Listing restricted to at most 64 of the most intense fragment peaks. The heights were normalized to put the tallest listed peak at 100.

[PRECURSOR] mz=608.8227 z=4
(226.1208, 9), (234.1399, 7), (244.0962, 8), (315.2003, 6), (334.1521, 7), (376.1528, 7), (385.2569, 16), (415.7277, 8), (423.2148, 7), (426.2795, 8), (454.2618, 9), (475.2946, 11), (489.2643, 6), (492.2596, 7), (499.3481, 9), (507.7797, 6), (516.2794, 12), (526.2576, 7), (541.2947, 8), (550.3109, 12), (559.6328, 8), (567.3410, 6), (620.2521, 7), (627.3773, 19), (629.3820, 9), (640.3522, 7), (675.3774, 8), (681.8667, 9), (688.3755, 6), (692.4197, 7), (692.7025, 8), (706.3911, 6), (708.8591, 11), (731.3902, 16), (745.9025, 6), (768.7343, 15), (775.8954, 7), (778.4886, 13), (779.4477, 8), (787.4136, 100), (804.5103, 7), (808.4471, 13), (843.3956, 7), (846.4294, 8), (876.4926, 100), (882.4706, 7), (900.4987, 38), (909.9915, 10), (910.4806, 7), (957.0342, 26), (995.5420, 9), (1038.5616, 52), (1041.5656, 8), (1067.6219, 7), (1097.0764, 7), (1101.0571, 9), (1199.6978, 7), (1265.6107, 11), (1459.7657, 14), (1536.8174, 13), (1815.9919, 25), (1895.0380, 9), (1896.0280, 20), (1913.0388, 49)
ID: LQDYPSLRPPIDHLC[+57.0215]ELLPR - very high
Mods: carbamidomethylation on C15; Formula: C109H174N30O31S; Monoisotopic mass: 2431.2682 Da; Mass error: -2.7 ppm; Explained intensity: 45%; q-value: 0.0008; Source protein: NADPH--cytochrome P450 reductase (Por, P37040); Precursor neutral mass: 2431.262 Da; Specificity: one end was not made by the enzyme
Fragment matches:
- 376.1528: DYP internal
- 385.2569: y3
- 627.3773: y5
- 681.8667: y11²⁺
- 692.7025: y17³⁺
- 787.4136: y6
- 808.4471: y13²⁺
- 882.4706: y7-H2O
- 900.4987: y7
- 957.0342: y16²⁺
- 1038.5616: y17²⁺
- 1459.7657: y12
- 1815.9919: y15
- 1895.0380: y16-H2O
- 1896.0280: y16-NH3
- 1913.0388: y16

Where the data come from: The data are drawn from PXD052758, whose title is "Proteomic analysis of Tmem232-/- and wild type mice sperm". The biological material was derived from Mus musculus. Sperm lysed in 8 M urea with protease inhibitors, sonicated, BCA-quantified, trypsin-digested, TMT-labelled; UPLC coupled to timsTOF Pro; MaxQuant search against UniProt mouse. Sample details: material: sperm from caudal epididymis; time: 8 weeks old; multiplexed genotypes: Tmem232 knockout and wild type. Enzymatic digestion was performed using trypsin. The instrument in this experiment was timsTOF Pro. Where isotope peaks gave a fragment's charge, it was converted to its singly charged m/z.